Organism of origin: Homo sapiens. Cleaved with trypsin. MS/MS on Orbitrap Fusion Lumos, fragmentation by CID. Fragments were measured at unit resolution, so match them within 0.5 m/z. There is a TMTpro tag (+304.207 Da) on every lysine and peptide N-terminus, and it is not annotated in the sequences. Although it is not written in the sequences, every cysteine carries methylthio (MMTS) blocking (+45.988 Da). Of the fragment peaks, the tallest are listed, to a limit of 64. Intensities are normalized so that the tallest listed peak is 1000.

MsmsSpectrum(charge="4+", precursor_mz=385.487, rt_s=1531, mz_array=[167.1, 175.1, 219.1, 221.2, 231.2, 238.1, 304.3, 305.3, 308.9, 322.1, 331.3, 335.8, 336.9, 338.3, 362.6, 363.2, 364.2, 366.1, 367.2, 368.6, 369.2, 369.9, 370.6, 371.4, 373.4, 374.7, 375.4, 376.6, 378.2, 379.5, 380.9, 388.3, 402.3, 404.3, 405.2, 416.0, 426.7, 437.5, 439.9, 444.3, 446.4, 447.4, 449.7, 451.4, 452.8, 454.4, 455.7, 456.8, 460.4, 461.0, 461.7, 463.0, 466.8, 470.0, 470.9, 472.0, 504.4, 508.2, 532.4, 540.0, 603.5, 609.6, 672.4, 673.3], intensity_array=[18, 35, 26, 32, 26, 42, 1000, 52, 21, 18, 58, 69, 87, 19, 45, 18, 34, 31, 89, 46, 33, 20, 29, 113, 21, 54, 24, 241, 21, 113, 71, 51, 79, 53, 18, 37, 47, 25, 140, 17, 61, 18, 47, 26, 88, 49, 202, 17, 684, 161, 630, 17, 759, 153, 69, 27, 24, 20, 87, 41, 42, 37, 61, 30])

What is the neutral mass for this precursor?
1537.919 Da, from (m/z − 1.00728) × 4.

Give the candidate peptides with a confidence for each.
RAEAAEKR [99%]

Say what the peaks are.
y2^2 = 304.3 | b6^2 = 466.8 | b7^3 = 455.7 | y5^2 = 439.9 | b4^2 = 367.2 | b2 = 532.4 | y6^3 = 336.9 | y1 = 175.1

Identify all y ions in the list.
y1, y2, y5 and y6.